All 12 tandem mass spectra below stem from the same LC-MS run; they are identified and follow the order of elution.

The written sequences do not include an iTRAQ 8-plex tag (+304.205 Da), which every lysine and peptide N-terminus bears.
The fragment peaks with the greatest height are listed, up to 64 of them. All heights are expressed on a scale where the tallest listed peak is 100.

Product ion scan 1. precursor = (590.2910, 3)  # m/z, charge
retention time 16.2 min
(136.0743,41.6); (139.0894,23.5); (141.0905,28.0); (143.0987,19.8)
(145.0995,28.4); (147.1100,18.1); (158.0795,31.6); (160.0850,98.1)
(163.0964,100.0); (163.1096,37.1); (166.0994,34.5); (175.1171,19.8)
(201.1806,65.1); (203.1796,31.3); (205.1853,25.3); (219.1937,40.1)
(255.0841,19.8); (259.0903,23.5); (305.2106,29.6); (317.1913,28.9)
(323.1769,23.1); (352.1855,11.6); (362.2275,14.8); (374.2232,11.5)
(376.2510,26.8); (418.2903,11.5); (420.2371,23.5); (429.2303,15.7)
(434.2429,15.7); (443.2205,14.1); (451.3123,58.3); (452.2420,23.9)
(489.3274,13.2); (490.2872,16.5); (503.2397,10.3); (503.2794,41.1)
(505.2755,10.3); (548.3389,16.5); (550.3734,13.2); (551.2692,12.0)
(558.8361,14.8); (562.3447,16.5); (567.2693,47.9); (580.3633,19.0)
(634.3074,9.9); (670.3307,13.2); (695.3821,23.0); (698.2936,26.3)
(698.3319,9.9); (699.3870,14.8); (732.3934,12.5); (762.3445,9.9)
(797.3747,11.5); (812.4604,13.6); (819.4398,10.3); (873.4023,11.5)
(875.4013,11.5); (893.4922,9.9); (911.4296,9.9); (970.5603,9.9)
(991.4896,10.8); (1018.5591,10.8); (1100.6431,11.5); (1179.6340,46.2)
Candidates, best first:
#1 M(+15.99)DMVNYDEK (very strong, 99%)
Chemical formula: C61[13C]14H121N17[15N]2O25S2 | Intensity explained: 19% | Residues whose order the peaks leave open: M3-V4
Assigned peaks: y1 +K (451.3123) | y2 +E (580.3633) | y3 +D (695.3821) | b1 +M(+15.99) (452.2420) | b2 +D (567.2693) | b4 +MV (797.3747) | b5 +N (911.4296) | y2-H2O (562.3447) | b3-CH4SO (634.3074) | Imm-Y (136.0743) | cleaved tag (305.2106)

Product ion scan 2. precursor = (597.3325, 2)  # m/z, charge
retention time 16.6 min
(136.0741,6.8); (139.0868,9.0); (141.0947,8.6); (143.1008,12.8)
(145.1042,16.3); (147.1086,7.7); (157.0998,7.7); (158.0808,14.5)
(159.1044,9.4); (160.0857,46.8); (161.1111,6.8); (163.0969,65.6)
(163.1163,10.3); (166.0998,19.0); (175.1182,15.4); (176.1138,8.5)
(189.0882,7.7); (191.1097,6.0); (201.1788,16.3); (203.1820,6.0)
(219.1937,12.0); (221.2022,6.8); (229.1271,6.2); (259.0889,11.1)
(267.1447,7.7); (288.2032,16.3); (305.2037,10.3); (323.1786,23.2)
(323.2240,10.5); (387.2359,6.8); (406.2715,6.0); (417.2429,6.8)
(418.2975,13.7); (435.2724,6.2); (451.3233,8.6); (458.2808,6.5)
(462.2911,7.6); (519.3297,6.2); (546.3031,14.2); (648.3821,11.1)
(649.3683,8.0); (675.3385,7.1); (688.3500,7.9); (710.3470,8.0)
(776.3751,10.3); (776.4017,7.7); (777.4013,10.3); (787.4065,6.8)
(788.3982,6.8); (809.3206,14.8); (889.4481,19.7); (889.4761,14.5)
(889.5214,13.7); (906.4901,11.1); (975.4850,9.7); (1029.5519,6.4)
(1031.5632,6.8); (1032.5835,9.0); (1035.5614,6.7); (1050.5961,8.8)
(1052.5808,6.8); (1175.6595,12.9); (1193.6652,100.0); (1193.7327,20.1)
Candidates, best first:
#1 ITEEELR (strong, 90%)
Chemical formula: C44[13C]7H88N13[15N]O18 | Intensity explained: 23% | Residues whose order the peaks leave open: none
Assigned peaks: y1 +R (175.1182) | y2 +L (288.2032) | y3 +E (417.2429) | y5 +EE (675.3385) | y6 +T (776.3751) | b1 +I (418.2975) | b3 +TE (648.3821) | b5 +EE (906.4901) | precursor (1193.6652)

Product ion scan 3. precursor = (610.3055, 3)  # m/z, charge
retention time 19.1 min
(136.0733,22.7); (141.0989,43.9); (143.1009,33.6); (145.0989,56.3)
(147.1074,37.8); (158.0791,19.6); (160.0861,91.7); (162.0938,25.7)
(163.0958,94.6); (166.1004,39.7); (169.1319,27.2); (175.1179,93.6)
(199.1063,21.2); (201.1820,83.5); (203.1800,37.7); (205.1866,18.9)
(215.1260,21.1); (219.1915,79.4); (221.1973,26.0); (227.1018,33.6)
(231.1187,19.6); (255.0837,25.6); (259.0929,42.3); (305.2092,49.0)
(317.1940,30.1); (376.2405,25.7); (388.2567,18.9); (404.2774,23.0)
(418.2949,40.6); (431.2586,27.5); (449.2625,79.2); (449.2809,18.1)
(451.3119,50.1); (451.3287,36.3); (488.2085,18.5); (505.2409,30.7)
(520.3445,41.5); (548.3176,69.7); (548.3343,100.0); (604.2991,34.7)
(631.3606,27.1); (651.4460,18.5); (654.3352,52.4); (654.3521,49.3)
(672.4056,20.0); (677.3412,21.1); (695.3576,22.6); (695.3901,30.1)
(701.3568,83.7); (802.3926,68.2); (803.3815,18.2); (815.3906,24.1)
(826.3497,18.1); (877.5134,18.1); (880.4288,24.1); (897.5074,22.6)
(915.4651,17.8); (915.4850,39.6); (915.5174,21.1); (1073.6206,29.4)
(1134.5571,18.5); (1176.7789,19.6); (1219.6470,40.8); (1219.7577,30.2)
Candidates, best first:
#1 SGVM(+15.99)FTANPVTNDR (very strong, 99%)
Chemical formula: C70[13C]7H125N22[15N]O26S | Intensity explained: 26% | Residues whose order the peaks leave open: S1-G2, F5-A7, T11-D13
Assigned peaks: y1 +R (175.1179) | y4 +TND (505.2409) | y5 +V (604.2991) | y6 +P (701.3568) | y7 +N (815.3906) | y10 +FTA (1134.5571) | b2 +SG (449.2625) | b3 +V (548.3343) | b4 +M(+15.99) (695.3576) | y4-NH3 (488.2085) | b2-H2O (431.2586) | a3 (520.3445) | cleaved tag (305.2092)

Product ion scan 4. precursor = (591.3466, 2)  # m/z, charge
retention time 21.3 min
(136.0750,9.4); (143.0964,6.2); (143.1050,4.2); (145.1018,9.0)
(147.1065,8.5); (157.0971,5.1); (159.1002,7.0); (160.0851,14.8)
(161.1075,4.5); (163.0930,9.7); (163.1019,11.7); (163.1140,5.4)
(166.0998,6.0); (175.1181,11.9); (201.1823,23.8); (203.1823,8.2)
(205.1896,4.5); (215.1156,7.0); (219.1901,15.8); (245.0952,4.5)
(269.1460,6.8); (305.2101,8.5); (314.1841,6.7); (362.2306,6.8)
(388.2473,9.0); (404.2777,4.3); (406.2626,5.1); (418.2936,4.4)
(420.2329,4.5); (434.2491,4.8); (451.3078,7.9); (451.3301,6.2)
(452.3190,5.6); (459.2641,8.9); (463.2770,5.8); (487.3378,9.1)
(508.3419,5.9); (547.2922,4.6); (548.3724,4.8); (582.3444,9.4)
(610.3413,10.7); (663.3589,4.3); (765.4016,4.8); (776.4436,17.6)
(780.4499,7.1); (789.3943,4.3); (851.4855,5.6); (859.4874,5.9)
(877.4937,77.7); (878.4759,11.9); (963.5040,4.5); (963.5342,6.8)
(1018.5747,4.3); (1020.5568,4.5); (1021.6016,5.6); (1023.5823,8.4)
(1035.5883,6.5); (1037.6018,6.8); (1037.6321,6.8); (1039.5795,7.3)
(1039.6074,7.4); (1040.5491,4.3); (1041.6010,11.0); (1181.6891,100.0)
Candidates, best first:
#1 TGFIGAVGR (strong, 90%)
Chemical formula: C46[13C]7H88N15[15N]O14 | Intensity explained: 32% | Residues whose order the peaks leave open: V7-G8
Assigned peaks: y1 +R (175.1181) | y5 (459.2641) | y8 +GFI (776.4436) | b1 +T (406.2626) | b2 +G (463.2770) | b3 +F (610.3413) | b5 +IG (780.4499) | b6 +A (851.4855) | y2-NH3 (215.1156) | y3-NH3 (314.1841) | precursor-H2O++ (582.3444) | precursor (1181.6891) | cleaved tag (305.2101)

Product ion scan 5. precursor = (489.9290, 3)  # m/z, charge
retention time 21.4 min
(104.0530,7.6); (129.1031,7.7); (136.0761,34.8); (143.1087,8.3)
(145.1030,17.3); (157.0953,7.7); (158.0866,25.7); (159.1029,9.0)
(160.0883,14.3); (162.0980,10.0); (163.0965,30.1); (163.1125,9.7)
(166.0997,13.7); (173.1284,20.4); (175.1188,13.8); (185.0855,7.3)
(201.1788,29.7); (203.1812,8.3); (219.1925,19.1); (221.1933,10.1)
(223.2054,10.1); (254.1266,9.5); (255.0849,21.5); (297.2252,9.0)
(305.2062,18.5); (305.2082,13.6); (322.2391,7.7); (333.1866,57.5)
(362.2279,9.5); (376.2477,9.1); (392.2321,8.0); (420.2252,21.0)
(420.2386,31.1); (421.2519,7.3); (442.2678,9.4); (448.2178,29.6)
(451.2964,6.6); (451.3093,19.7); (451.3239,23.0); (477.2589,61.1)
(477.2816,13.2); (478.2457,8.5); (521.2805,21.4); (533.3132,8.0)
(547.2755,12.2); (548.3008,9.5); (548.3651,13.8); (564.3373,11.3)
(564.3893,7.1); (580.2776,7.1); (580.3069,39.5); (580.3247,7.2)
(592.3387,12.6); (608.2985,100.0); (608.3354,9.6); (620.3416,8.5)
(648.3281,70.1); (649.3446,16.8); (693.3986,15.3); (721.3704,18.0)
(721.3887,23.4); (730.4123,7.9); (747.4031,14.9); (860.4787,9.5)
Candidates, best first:
#1 DGMLVTVDGTR (very strong, 99%)
Chemical formula: C54[13C]7H106N17[15N]O21S | Intensity explained: 41% | Residues whose order the peaks leave open: G9-T10
Assigned peaks: y1 +R (175.1188) | y3 +GT (333.1866) | y4 +D (448.2178) | y5 +V (547.2755) | y6 +T (648.3281) | y7 +V (747.4031) | y8 +L (860.4787) | b1 +D (420.2386) | b2 +G (477.2589) | b3 +M (608.2985) | b4 +L (721.3887) | a3 (580.3069) | Imm-M (104.0530)

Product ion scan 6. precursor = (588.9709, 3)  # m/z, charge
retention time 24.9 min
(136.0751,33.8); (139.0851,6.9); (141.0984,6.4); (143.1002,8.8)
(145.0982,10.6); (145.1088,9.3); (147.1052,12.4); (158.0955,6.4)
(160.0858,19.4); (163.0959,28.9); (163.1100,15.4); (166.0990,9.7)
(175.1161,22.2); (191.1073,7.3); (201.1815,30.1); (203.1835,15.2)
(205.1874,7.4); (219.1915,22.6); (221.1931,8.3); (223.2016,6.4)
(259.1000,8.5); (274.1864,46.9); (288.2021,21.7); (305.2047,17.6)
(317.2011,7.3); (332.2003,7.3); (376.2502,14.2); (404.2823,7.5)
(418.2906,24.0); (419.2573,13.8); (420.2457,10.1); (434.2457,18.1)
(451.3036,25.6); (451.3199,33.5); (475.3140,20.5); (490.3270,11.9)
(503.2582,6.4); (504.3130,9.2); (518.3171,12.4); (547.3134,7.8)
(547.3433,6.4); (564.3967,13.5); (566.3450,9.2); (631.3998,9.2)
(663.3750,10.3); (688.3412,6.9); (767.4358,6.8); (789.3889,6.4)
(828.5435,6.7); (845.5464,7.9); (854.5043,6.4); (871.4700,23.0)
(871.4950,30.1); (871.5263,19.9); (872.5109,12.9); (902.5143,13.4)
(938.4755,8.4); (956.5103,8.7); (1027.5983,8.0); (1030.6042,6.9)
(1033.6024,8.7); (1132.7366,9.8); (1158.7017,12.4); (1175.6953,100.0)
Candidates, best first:
#1 GGVIMDVTNAEQAR (strong, 90%)
Chemical formula: C66[13C]7H125N22[15N]O25S | Intensity explained: 10% | Residues whose order the peaks leave open: G1-G2, M5-V7, N9-A10, E11-A13
Assigned peaks: y1 +R (175.1161) | y4 +EQA (503.2582) | y6 +NA (688.3412) | y7 +T (789.3889) | b2 +GG (419.2573) | b3 +V (518.3171) | b4 +I (631.3998) | y1-NH3 (158.0955) | a3 (490.3270)

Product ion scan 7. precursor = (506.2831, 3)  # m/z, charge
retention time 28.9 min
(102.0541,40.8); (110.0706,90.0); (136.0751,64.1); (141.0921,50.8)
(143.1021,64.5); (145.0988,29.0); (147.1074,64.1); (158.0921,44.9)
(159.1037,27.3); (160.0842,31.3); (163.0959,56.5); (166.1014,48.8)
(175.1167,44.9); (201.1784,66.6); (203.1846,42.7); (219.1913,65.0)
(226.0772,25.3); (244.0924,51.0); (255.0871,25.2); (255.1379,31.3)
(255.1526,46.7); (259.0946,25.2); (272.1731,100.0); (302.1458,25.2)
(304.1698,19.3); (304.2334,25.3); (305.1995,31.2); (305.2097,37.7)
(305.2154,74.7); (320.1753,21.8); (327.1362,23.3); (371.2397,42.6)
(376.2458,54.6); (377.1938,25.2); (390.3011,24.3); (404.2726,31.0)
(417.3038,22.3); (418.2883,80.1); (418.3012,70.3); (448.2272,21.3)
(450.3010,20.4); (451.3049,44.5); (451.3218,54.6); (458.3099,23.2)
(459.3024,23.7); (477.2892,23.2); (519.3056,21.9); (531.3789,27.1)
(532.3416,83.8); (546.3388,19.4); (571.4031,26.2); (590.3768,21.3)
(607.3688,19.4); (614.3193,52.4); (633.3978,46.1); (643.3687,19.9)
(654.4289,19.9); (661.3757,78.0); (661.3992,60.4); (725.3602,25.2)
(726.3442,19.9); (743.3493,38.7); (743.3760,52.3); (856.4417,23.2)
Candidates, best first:
#1 LNEIENEVPR (strong, 90%)
Chemical formula: C58[13C]7H109N18[15N]O22 | Intensity explained: 31% | Residues whose order the peaks leave open: N6-E7
Assigned peaks: y1 +R (175.1167) | y2 +P (272.1731) | y3 +V (371.2397) | y5 +NE (614.3193) | y6 +E (743.3760) | y7 +I (856.4417) | b1 +L (418.3012) | b2 +N (532.3416) | b3 +E (661.3757) | y1-NH3 (158.0921) | y6-H2O (725.3602) | y6-NH3 (726.3442) | b3-H2O (643.3687) | a1 (390.3011) | a3 (633.3978) | Imm-E (102.0541) | cleaved tag (305.2097)

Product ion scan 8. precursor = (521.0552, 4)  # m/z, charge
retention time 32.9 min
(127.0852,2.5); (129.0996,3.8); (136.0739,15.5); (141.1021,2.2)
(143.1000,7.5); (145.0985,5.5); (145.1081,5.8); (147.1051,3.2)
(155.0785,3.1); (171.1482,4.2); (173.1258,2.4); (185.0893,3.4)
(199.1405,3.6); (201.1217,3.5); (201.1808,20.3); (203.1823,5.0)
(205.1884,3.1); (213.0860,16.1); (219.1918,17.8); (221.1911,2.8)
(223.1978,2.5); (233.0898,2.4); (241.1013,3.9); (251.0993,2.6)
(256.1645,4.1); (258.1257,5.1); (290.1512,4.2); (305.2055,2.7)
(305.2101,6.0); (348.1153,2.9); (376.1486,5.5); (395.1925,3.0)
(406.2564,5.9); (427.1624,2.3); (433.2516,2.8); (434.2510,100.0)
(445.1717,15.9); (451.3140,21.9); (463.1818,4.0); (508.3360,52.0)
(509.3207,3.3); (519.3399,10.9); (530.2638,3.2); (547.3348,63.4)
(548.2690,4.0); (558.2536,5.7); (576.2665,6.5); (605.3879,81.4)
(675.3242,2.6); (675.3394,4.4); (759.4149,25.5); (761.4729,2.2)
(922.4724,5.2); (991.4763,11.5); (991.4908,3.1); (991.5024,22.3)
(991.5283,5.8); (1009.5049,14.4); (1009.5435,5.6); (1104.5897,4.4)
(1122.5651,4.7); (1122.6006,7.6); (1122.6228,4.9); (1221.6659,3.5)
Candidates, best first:
#1 EIPDYSLVVGVPGK (very strong, 99%)
Chemical formula: C82[13C]14H157N21[15N]2O27 | Intensity explained: 72% | Residues whose order the peaks leave open: P3-D4, L7-V8, G10-V11
Assigned peaks: y1 +K (451.3140) | y2 +G (508.3360) | y3 +P (605.3879) | y5 +GV (761.4729) | b1 +E (434.2510) | b2 +I (547.3348) | b4 +PD (759.4149) | b5 +Y (922.4724) | b6 +S (1009.5049) | b8 +LV (1221.6659) | b6-H2O (991.5024) | b7-H2O (1104.5897) | a1 (406.2564) | a2 (519.3399) | internal PG-CO (127.0852) | internal PG (155.0785) | internal VV-CO (171.1482) | internal SL-CO (173.1258) | internal PD-CO (185.0893) | internal VV (199.1405) | internal SL (201.1217) | internal PD (213.0860) | internal YS-H2O (233.0898) | internal YS (251.0993) | internal VVG (256.1645) | internal PDY (376.1486) | internal PDYS (463.1818) | internal PDYSLV (675.3242) | Imm-Y (136.0739) | cleaved tag (305.2101)

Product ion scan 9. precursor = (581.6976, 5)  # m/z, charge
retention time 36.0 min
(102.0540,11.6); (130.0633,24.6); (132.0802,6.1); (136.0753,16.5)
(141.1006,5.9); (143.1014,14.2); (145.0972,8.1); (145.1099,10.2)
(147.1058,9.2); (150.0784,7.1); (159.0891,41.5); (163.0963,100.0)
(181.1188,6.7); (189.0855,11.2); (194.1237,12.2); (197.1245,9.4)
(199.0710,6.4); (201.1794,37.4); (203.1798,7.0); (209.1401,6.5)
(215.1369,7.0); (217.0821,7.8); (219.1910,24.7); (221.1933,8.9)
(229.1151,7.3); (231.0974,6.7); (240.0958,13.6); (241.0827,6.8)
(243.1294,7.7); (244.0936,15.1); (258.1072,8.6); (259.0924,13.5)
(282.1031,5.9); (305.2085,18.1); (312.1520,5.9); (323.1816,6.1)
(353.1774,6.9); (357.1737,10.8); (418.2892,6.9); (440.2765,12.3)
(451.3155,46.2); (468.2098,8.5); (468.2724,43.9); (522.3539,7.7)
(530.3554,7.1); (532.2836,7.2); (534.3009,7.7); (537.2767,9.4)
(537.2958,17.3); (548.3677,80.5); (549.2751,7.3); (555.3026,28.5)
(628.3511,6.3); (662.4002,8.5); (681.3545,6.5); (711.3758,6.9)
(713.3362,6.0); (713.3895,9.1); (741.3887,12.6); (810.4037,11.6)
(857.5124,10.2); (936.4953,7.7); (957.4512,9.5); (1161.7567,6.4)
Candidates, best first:
#1 YSWSESTEEIEQLDQINPK (strong, 90%)
Chemical formula: C114[13C]14H198N30[15N]2O44 | Intensity explained: 42% | Residues whose order the peaks leave open: S4-E5, S6-I16
Assigned peaks: y1 +K (451.3155) | y2 +P (548.3677) | y3 +N (662.4002) | b1 +Y (468.2724) | b2 +S (555.3026) | b3 +W (741.3887) | b5 +SE (957.4512) | y2-H2O (530.3554) | b2-H2O (537.2958) | b4-H2O (810.4037) | a1 (440.2765) | a3 (713.3895) | internal QLD (357.1737) | Imm-E (102.0540) | Imm-Y (136.0753) | Imm-W (159.0891) | cleaved tag (305.2085)

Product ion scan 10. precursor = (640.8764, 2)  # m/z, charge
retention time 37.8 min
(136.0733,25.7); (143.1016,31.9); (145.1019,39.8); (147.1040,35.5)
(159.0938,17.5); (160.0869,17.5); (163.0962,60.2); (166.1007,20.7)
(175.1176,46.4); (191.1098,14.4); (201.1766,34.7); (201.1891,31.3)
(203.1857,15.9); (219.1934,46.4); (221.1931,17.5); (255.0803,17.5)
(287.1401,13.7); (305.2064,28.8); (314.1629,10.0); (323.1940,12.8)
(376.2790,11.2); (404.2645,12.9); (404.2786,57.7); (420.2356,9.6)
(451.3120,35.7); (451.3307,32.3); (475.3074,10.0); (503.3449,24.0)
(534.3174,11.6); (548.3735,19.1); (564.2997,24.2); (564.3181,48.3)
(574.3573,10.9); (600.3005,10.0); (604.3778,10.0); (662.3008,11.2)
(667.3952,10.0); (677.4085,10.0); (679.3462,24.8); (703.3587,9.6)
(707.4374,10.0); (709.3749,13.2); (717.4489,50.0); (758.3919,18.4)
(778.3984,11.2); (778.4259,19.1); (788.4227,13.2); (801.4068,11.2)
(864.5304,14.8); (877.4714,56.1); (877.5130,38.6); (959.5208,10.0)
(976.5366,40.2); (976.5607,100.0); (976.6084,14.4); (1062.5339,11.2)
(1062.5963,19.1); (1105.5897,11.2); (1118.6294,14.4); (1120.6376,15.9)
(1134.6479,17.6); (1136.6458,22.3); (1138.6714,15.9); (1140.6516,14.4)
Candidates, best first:
#1 VVVDFLER (very strong, 99%)
Chemical formula: C52[13C]7H97N14[15N]O16 | Intensity explained: 25% | Residues whose order the peaks leave open: L6-E7
Assigned peaks: y1 +R (175.1176) | y4 +FLE (564.3181) | y5 +D (679.3462) | y6 +V (778.3984) | y7 +V (877.4714) | b1 +V (404.2786) | b2 +V (503.3449) | b4 +VD (717.4489) | b5 +F (864.5304) | y2-NH3 (287.1401) | y5-NH3 (662.3008) | a1 (376.2790)

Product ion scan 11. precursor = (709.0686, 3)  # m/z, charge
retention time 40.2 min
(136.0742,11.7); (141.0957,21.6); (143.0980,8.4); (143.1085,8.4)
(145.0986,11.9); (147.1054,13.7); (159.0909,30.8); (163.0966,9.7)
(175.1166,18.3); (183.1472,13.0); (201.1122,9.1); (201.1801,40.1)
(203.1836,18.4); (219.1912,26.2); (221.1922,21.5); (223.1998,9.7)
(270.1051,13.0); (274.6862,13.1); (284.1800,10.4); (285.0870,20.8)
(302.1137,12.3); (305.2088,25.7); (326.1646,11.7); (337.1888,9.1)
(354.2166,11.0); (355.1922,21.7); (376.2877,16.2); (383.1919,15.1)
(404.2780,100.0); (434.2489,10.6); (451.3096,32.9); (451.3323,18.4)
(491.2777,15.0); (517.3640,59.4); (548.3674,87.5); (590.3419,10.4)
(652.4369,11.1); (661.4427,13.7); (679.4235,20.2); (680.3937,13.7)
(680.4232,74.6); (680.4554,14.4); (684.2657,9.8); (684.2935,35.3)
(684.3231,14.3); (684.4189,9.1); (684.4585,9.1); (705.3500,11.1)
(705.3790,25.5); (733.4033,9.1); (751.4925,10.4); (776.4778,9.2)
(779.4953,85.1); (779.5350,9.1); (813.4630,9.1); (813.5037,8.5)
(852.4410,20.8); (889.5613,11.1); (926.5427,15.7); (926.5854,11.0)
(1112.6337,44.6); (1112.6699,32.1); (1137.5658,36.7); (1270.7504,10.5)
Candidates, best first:
#1 EGVDFLGDVPIDLK (strong, 90%)
Chemical formula: C83[13C]14H157N21[15N]2O29 | Intensity explained: 15% | Residues whose order the peaks leave open: L6-D8, P10-I11, D12-L13
Assigned peaks: y1 +K (451.3096) | y3 +DL (679.4235) | y5 +PI (889.5613) | b1 +E (434.2489) | b2 +G (491.2777) | b3 +V (590.3419) | b4 +D (705.3790) | b5 +F (852.4410) | b8 +LGD (1137.5658) | cleaved tag (305.2088)

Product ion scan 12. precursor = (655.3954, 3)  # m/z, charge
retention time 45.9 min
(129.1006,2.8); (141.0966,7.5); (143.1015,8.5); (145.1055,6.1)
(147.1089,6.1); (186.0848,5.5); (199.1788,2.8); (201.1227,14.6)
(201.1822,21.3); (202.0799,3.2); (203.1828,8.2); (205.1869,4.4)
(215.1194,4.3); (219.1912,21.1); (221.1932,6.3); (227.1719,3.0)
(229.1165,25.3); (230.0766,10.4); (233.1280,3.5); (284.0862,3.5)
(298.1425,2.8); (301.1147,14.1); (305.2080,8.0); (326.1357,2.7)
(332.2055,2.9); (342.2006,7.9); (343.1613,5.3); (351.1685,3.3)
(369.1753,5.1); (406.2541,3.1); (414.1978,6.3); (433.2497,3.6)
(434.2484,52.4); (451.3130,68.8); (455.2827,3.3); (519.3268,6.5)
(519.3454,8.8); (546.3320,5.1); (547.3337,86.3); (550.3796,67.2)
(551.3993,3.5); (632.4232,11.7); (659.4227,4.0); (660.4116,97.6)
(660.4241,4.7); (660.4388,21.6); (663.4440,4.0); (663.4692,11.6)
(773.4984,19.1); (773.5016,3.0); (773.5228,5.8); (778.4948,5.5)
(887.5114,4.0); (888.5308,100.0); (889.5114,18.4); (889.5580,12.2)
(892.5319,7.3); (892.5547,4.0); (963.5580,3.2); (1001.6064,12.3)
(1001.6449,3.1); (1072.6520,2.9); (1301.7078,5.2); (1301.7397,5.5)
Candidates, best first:
#1 ELIIDIANDIVK (very strong, 99%)
Chemical formula: C75[13C]14H154N20[15N]2O26 | Intensity explained: 63% | Residues whose order the peaks leave open: none
Assigned peaks: y1 +K (451.3130) | y2 +V (550.3796) | y3 +I (663.4692) | y4 +D (778.4948) | y5 +N (892.5319) | y6 +A (963.5580) | b1 +E (434.2484) | b2 +L (547.3337) | b3 +I (660.4241) | b4 +I (773.5016) | b5 +D (888.5308) | b6 +I (1001.6064) | b7 +A (1072.6520) | b9 +ND (1301.7397) | a1 (406.2541) | a2 (519.3454) | a3 (632.4232) | internal AN (186.0848) | internal LI-CO (199.1788) | internal ID-CO (201.1227) | internal ND-CO (202.0799) | internal LI (227.1719) | internal ID (229.1165) | internal ND (230.0766) | internal AND (301.1147) | internal IID (342.2006) | internal NDI (343.1613) | internal DIAN (414.1978) | internal LIID (455.2827) | cleaved tag (305.2080)

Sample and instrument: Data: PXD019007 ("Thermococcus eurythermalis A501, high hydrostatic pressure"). The sample derives from Thermococcus eurythermalis. Experimental condition: strain: A501; material: cells; medium: Thermococcales rich medium; genome: CP008887-CP008888. Proteolysis: trypsin. Recorded on TripleTOF 5600.